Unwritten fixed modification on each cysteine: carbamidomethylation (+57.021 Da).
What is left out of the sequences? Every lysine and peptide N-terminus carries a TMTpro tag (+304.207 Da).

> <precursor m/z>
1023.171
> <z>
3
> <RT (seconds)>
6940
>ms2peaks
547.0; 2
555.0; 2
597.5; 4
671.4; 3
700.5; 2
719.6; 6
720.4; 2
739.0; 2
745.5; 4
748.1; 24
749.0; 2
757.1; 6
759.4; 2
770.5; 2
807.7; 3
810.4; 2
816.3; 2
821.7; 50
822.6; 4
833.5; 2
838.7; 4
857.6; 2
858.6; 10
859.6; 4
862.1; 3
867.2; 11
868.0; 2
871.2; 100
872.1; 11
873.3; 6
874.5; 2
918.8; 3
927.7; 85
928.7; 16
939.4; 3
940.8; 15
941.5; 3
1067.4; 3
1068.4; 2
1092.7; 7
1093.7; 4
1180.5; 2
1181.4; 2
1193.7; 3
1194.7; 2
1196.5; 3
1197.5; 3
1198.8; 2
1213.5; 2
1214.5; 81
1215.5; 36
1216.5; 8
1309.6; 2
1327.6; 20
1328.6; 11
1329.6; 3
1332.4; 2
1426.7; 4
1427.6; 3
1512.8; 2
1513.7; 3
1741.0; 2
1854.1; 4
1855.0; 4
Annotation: y6 at 759.4 | y7 +G at 816.3 | y11 at 1214.5 | y12 +I at 1327.6 | y13 +V at 1426.7 | b4 at 745.5 | b5 +L at 858.6 | b7 +YA at 1092.7 | b8 +T at 1193.7 | b11^2+ +DEG at 748.1 | b12^2+ +F at 821.7 | b13 +V at 1741.0 | b13^2+ at 871.2 | b14 +I at 1854.1 | b14^2+ at 927.7 | b22^2+ at 1332.4 | y11-H2O at 1196.5 | y12-H2O at 1309.6 | b13-H2O^2+ at 862.1 | b5 M+1 at 859.6 | b7 M+1 at 1093.7 | b8 M+1 at 1194.7 | y11 M+1 at 1215.5 | y12 M+1 at 1328.6 | y13 M+1 at 1427.6 | b14 M+1 at 1855.0
Hits:
1) IVDILYATDEGFVIPDEGGPQEEQE [0.90]
Chemical formula: C130[13C]7H208N28[15N]2O49; Protein: Microtubule-associated protein RP/EB family member 1 (MAPRE1, Q15691); Taxon: Homo sapiens; Observed mass: 3066.491 Da; Peptide ends: one end was not made by the enzyme

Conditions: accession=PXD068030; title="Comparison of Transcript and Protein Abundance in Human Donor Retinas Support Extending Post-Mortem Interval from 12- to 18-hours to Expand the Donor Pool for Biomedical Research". The sample originates from Homo sapiens. Conditions of this sample: material: retina (macular punch inferior to fovea); mixed in multiplex: post-mortem interval 12 h and 18 h, 7 donors; fraction: high pH fraction 22% acetonitrile. The protease here was trypsin. The fragmentation method was CID, and the measurements were made on Orbitrap Eclipse. The fragment scans are low resolution (about ±0.5 m/z).